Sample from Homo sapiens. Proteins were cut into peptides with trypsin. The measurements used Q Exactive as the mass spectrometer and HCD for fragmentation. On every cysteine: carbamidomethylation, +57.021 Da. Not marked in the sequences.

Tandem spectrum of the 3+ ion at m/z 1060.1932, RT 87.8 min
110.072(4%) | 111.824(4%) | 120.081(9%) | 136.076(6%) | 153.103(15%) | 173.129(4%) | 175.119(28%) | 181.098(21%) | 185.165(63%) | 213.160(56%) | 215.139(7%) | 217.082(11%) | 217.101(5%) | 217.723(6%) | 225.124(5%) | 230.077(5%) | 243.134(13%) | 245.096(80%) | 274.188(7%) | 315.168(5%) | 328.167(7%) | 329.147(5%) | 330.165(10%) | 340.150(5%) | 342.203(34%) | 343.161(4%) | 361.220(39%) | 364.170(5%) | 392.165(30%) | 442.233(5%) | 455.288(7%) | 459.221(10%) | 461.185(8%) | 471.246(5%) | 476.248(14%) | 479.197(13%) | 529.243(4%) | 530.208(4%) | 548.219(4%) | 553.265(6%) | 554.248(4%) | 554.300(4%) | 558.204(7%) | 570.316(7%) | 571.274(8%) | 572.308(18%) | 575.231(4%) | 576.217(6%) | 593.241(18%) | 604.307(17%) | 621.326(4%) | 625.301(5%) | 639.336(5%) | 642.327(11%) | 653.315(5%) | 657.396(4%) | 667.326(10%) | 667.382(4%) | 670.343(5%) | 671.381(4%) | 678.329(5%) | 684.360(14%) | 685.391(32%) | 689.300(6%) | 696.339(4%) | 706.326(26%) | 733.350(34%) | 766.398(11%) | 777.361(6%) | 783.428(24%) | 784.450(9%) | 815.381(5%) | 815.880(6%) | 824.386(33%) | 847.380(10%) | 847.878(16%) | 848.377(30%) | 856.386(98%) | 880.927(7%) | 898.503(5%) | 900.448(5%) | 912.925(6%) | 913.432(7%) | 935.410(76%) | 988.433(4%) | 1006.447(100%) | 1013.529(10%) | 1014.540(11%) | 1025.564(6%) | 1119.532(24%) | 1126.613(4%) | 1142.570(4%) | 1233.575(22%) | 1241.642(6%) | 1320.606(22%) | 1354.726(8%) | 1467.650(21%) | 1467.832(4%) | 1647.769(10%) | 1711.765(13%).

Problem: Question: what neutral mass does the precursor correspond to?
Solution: The calculation (m/z − 1.00728) × 3 returns 3177.558 Da.

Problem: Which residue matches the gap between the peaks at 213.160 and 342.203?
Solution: Subtraction gives 129.043, which matches the residue mass of glutamate (E) (129.043).

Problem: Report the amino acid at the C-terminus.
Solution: Arginine [R].

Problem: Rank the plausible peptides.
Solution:
  VLELDNVK[+114.0429]SEIIPM[+15.9949]FSNLASDEQDSVR - 0.99

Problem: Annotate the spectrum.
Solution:
120.081	imm(F)
175.119	y1
185.165	a2
213.160	b2
215.139	int. LE-CO
217.082	int. SE
217.101	int. PM[+15.9949]-CO
225.124	int. LE-H2O
230.077	int. DN
243.134	int. LE
245.096	int. PM[+15.9949]
274.188	y2
315.168	int. SNL
329.147	int. DNV
330.165	int. SEI
342.203	b3
343.161	int. LDN
361.220	y3
392.165	int. PM[+15.9949]F
442.233	int. LDNV
455.288	b4
459.221	y4-NH3
471.246	int. LELD
476.248	y4
479.197	int. PM[+15.9949]FS
570.316	b5
572.308	int. K[+114.0429]SEI
593.241	int. PM[+15.9949]FSN
604.307	y5
621.326	b10^2+
667.326	b6-NH3
684.360	b6
706.326	int. PM[+15.9949]FSNL
733.350	y6
766.398	b7-NH3
783.428	b7
824.386	y15-CH4SO^2+
847.380	y15-H2O^2+
847.878	y15-NH3^2+
848.377	y7
856.386	y15^2+
880.927	y16-CH4SO^2+
912.925	y16^2+
913.432	y16^2+ iso1
935.410	y8
988.433	y9-H2O
1006.447	y9
1025.564	b8
1119.532	y10
1233.575	y11
1241.642	b10
1320.606	y12
1354.726	b11
1647.769	y15-CH4SO
1711.765	y15